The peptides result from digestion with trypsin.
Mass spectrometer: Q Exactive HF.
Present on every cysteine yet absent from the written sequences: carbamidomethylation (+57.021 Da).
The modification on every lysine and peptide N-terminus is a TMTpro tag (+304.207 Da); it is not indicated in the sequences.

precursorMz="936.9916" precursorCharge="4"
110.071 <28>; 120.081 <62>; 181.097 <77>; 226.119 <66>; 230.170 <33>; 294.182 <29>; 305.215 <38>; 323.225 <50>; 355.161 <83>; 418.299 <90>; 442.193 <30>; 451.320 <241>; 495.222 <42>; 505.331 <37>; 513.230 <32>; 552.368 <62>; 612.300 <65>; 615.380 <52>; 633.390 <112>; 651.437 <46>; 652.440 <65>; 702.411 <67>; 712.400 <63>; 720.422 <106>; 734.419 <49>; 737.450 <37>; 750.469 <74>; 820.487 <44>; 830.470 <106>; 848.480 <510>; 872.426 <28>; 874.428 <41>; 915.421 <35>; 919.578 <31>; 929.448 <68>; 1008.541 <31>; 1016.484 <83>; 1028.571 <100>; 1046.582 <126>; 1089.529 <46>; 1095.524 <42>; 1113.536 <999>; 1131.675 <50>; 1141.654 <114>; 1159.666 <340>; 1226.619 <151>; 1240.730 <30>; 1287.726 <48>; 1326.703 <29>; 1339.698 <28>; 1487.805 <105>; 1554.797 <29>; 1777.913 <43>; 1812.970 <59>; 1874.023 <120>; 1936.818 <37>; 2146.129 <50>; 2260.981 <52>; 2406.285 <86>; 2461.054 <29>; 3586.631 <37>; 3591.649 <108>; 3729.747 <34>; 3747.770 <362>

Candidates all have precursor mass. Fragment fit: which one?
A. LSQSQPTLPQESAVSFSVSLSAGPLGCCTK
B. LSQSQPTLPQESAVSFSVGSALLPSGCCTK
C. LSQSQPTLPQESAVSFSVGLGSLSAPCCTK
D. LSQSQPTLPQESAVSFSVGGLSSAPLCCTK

B

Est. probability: 99%
Annotated peaks:
Imm-F: 120.08
QP internal: 226.12
tag ion: 305.22
PQE internal: 355.16
b1: 418.30
PQES internal: 442.19
y1: 451.32
b2: 505.33
PQESA internal: 513.23
y2: 552.37
PQESAV internal: 612.30
b3-H2O: 615.38
b3: 633.39
b4-H2O: 702.41
y3: 712.40
b4: 720.42
a5: 820.49
b5-H2O: 830.47
b5: 848.48
y4: 872.43
y5: 929.45
y6: 1016.48
b7-H2O: 1028.57
b7: 1046.58
y7-H2O: 1095.52
y7: 1113.54
a8: 1131.68
b8-H2O: 1141.65
b8: 1159.67
y8: 1226.62
y9: 1339.70
y12: 1554.80